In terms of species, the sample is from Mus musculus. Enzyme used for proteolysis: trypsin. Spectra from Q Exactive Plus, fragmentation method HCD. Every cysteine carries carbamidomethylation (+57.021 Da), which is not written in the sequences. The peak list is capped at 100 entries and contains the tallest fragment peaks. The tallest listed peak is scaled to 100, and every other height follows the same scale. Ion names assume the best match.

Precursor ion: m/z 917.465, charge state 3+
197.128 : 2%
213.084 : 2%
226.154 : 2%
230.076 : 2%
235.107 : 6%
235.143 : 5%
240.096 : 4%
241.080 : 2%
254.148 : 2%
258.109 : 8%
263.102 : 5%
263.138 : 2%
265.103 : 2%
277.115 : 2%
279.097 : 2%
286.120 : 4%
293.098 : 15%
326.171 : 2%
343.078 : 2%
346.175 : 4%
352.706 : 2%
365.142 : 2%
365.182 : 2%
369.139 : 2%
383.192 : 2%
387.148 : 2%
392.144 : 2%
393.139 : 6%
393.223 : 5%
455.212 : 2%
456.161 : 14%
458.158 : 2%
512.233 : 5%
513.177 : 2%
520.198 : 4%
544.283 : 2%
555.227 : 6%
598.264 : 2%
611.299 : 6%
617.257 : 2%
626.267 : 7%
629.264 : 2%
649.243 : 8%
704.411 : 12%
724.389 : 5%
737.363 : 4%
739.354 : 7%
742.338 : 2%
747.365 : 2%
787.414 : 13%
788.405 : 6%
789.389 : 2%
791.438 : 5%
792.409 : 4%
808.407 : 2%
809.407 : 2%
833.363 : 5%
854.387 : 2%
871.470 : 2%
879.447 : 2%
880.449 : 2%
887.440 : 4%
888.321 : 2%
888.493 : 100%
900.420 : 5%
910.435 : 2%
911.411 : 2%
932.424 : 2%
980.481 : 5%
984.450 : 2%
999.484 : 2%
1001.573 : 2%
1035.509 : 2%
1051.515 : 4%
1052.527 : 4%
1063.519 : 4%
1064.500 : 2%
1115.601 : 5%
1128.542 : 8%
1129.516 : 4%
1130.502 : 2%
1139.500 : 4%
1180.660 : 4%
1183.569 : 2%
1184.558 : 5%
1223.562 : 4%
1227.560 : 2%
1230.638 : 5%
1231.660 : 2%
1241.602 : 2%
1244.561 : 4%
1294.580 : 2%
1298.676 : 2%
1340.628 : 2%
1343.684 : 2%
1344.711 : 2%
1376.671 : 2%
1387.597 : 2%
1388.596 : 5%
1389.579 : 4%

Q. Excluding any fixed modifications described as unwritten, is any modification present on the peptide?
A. No, none.

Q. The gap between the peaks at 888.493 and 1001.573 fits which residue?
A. A gap of 113.080 fits leucine or isoleucine (L/I), residue mass 113.084.

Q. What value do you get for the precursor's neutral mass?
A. It is 2749.373 Da, since (m/z − 1.00728) × 3 gives that value.

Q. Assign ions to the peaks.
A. y3 (393.22), y6 (704.41), y6^2 (352.71), y7 (791.44), y8 (888.49), y9 (1001.57), y10 (1115.60), y11 (1230.64), b3 (254.15), b4 (383.19), b5 (512.23), b6 (611.30), b7 (724.39), b8 (887.44), b12 (1244.56), y8-17 (871.47), y12-17 (1376.67), y15-17^2 (809.41), b4-18 (365.18), b9-18 (984.45), b12-17 (1227.56), b13-17 (1340.63), a3 (226.15), internal-PVE (326.17), internal-YDN (393.14), internal-PVEE (455.21)

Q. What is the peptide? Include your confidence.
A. GPVEEVLYDNAGLYDNLPSPTIFAR
ID confidence: fairly confident

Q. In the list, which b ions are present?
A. b3, b4, b5, b6, b7, b8 and b12.